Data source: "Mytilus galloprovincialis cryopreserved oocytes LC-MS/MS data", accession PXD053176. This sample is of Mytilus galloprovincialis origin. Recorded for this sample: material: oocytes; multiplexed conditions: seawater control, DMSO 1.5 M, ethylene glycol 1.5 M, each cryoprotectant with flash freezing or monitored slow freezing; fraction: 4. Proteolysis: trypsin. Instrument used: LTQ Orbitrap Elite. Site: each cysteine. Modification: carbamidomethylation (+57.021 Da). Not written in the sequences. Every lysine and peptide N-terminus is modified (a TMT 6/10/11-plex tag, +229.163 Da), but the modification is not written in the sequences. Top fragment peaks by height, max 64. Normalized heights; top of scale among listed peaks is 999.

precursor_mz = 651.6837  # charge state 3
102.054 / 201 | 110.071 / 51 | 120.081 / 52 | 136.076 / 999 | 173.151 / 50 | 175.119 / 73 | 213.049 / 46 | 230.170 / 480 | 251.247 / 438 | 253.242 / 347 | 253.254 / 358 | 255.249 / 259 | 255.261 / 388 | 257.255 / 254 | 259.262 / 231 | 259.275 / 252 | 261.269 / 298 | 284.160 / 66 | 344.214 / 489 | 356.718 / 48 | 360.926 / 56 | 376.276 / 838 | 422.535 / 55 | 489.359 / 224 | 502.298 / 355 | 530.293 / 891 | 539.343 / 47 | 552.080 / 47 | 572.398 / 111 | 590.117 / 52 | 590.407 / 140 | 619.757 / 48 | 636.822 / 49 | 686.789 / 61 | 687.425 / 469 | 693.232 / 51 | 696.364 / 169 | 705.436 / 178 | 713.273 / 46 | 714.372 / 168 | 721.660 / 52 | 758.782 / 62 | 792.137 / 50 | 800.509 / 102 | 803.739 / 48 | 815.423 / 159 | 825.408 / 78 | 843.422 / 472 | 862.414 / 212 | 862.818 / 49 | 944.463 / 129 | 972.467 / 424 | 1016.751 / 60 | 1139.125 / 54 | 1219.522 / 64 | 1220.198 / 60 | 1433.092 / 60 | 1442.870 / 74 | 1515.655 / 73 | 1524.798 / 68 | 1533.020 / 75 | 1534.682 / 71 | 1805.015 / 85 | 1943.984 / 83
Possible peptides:
1. NWPSEEYLDTLK (almost certain)
PTMs: only the fixed ones
Chemical formula: C84[13C]8H139N17[15N]2O27
Calculated monoisotopic mass: 1952.0297 Da
Error: -0.2 ppm
Backbone bonds with an ion: 9 of 11
Species: Mytilus galloprovincialis
Measured neutral mass: 1952.029 Da
Residues whose order the peaks leave open: P3-S4, Y7-L8
Assigned peaks:
102.054 / 201 (immonium E) | 110.071 / 51 (?) | 120.081 / 52 (?) | 136.076 / 999 (immonium Y) | 173.151 / 50 (?) | 175.119 / 73 (?) | 213.049 / 46 (?) | 230.170 / 480 (whole tag) | 251.247 / 438 (?) | 253.242 / 347 (?) | 253.254 / 358 (?) | 255.249 / 259 (?) | 255.261 / 388 (?) | 257.255 / 254 (?) | 259.262 / 231 (?) | 259.275 / 252 (?) | 261.269 / 298 (?) | 284.160 / 66 (?) | 344.214 / 489 (b1) | 356.718 / 48 (?) | 360.926 / 56 (?) | 376.276 / 838 (y1) | 422.535 / 55 (?) | 489.359 / 224 (y2) | 502.298 / 355 (a2) | 530.293 / 891 (b2) | 539.343 / 47 (?) | 552.080 / 47 (?) | 572.398 / 111 (y3-H2O) | 590.117 / 52 (?) | 590.407 / 140 (y3) | 619.757 / 48 (?) | 636.822 / 49 (?) | 686.789 / 61 (?) | 687.425 / 469 (y4-H2O) | 693.232 / 51 (?) | 696.364 / 169 (b4-H2O) | 705.436 / 178 (y4) | 713.273 / 46 (?) | 714.372 / 168 (b4) | 721.660 / 52 (?) | 758.782 / 62 (?) | 792.137 / 50 (?) | 800.509 / 102 (y5-H2O) | 803.739 / 48 (?) | 815.423 / 159 (a5) | 825.408 / 78 (b5-H2O) | 843.422 / 472 (b5) | 862.414 / 212 (?) | 862.818 / 49 (?) | 944.463 / 129 (a6) | 972.467 / 424 (b6) | 1016.751 / 60 (?) | 1139.125 / 54 (?) | 1219.522 / 64 (?) | 1220.198 / 60 (?) | 1433.092 / 60 (?) | 1442.870 / 74 (?) | 1515.655 / 73 (?) | 1524.798 / 68 (?) | 1533.020 / 75 (?) | 1534.682 / 71 (?) | 1805.015 / 85 (?) | 1943.984 / 83 (?)